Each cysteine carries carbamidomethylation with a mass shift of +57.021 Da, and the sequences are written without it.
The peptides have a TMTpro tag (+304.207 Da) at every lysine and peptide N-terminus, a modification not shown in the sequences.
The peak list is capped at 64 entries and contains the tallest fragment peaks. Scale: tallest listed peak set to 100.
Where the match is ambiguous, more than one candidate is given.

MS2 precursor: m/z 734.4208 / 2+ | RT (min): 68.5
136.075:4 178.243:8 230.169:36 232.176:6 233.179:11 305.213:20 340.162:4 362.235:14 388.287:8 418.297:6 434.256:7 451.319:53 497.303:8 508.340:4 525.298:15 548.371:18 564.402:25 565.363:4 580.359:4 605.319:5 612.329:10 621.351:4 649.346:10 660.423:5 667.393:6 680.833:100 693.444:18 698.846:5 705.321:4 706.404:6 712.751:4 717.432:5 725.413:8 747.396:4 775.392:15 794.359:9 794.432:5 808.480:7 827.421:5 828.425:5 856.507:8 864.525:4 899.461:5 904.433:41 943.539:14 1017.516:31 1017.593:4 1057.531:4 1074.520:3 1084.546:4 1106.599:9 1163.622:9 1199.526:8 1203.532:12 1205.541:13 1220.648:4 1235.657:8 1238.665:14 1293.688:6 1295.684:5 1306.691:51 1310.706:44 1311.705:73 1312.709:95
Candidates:
  GYSYELK (99%)
Error: +0.3 ppm | Share of listed intensity explained: 31% | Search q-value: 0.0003 | Source protein: Guanine nucleotide exchange factor VAV2 (VAV2, P52735) | Location: 441-447 | Residues the ladder does not order: none
Fragment assignments: 451.319 [y1], 904.433 [b5], 1017.516 [b6], 564.402 [y2], 305.213 [tag ion], 693.444 [y3], 775.392 [b4], 525.298 [b2], 362.235 [b1], 943.539 [y5], 612.329 [b3], 1106.599 [y6], 856.507 [y4], 497.303 [a2], 725.413 [parent-H2O++], 136.075 [immonium Y], 747.396 [a4]

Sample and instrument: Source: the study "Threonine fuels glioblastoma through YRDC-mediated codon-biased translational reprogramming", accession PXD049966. The origin of the sample is Homo sapiens. Cell pellets lysed in NP-40 buffer with protease and phosphatase inhibitors; 50 µg protein trypsin-digested, TMTpro labelled, fractionated, and analysed on an Orbitrap Fusion Lumos with MS2 acquisition. Sample details: strain: GSC456; material: glioblastoma stem cells; health: glioblastoma; fraction: 04. Protein digestion was performed with trypsin. The fragmentation method was HCD, and the measurements were made on Orbitrap Fusion Lumos.